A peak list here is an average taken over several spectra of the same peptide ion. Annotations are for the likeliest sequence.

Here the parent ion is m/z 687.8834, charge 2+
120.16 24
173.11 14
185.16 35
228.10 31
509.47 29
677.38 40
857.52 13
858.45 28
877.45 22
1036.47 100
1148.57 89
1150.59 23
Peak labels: 1148.57 y10; 857.52 y8-H2O; 858.45 y8-NH3; 509.47 y9-H2O²⁺
ID: LLLC[+57.0215]QATAVVMR
Confidence: 0.60

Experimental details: The sample was sourced from Zea mays. Peptide fragmentation: HCD. Low-resolution MS/MS; allow 0.5 m/z on fragment masses.